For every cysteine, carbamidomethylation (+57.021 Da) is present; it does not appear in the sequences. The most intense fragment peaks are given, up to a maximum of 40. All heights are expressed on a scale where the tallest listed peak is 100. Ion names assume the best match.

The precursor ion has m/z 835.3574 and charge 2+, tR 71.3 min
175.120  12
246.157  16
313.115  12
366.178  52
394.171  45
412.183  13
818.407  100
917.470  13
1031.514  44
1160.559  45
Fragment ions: 175.120 y1 | 246.157 y2 | 818.407 y7 | 917.470 y8 | 1031.514 y9 | 1160.559 y10 | 313.115 b3-H3PO4 | 412.183 b4-H3PO4
Possible sequences:
* ENS[+79.9663]VENVSQEEVAR (prob. 0.99)
PTMs: phosphorylation on S3
Chemical formula: C63H105N20O31P
Calculated mass: 1668.6992 Da
Precursor error: +0.6 ppm
Bond coverage: 6 of 13
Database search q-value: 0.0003
Protein's organism: Caenorhabditis elegans

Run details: The sample under study is from Caenorhabditis elegans. Recorded for this sample: material: whole animals, neuronal proteins labelled by TurboID; genotype: pan-neuronal pkc-1(A160E) gain of function; pan-neuronal TurboID; time: young adult; extract: streptavidin-enriched proteins, phosphopeptides. Proteins were proteolysed with trypsin. Acquisition details: instrument Q Exactive HF, fragmentation HCD.